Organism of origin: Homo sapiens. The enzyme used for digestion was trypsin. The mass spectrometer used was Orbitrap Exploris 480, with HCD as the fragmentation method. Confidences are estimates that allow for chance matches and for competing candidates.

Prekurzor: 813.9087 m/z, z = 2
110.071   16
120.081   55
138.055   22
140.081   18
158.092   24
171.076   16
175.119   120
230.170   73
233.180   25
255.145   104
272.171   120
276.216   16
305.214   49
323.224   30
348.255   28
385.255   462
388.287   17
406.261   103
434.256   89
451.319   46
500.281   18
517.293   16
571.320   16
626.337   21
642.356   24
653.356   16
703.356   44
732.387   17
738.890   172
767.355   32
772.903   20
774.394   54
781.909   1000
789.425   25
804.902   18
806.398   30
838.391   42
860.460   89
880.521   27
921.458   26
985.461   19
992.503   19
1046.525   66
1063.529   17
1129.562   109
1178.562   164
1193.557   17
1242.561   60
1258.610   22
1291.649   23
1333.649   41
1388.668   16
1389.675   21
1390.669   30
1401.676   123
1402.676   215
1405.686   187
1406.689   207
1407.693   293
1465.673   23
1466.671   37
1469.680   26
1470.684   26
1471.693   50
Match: [TMTpro]-EM[Oxidation]GEAFAADIPR
Estimated confidence: 99%
Modifications: a TMTpro tag on the N-terminus and oxidation on M2; Chemical formula: C64[13C]7H112N16[15N]2O23S; Calculated mass: 1625.8044 Da; Share of listed intensity explained: 61%; Protein match: AP-2 complex subunit alpha-1 (AP2A1, O95782); Protein positions: 142-153; Protein's organism: Homo sapiens; Residues the ladder does not order: G3-E4
Fragment ions:
781.909	prec-CH4SO++
385.255	y3
1178.562	b9-CH4SO
175.119	y1
272.171	y2
1129.562	y11-CH4SO
255.145	y2-NH3
406.261	a1
434.256	b1
860.460	y8
1046.525	y10
1242.561	b9
120.081	Imm-F
774.394	b5-CH4SO
305.214	whole tag
703.356	b4-CH4SO
838.391	b5
767.355	b4
921.458	b6-CH4SO
789.425	y7
642.356	y6
158.092	y1-NH3
1291.649	b10-CH4SO
985.461	b6
992.503	b7-CH4SO
500.281	y4
804.902	prec-H2O++
1193.557	y11
1063.529	b8-CH4SO
571.320	y5
517.293	b2-CH4SO